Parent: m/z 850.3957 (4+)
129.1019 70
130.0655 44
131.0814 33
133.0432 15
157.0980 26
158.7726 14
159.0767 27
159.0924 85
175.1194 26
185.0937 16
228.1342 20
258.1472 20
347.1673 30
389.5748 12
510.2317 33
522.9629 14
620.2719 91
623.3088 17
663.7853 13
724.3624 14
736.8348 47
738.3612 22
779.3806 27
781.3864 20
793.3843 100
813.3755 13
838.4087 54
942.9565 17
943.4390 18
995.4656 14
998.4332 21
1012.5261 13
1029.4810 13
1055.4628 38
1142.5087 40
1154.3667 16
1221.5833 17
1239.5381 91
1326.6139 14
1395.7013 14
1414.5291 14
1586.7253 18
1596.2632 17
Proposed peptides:
* FKSDSVTSDRGYEIIWTSSPSGC(cam)GGTLYGDR: firm, 98%
Modified residues: carbamidomethylation on C23
Calculated mass: 3397.5521 Da
Intensity explained: 68%
Cleavages seen: 15 of 30
From protein: Cubilin (CUBN, O60494)
Location: 3489-3519
Protein's organism: Homo sapiens
Order not shown by the fragments: F1-E13, I15-W16, T17-S18, G29-D30
Labelled peaks:
131.0814 GT-CO internal
133.0432 imm C(cam)
157.0980 SP-CO internal
159.0767 GT internal
159.0924 imm W
175.1194 y(1)
185.0937 SP internal
347.1673 y(3)
510.2317 y(4)
620.2719 y(12)^2
623.3088 y(5)
663.7853 y(13)^2
724.3624 y(6)
736.8348 b(13)^2
781.3864 y(7)
793.3843 b(14)^2
838.4087 y(8)
942.9565 b(16)^2
998.4332 y(9)
1055.4628 y(10)
1142.5087 y(11)
1239.5381 y(12)
1326.6139 b(12)-NH3

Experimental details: This one is from Homo sapiens. Experimental condition: material: urine; method: Orbitrap Exploris 480, FAIMS 3 compensation voltages, 180 min gradient. The protease here was trypsin. Note that fragmentation was by HCD.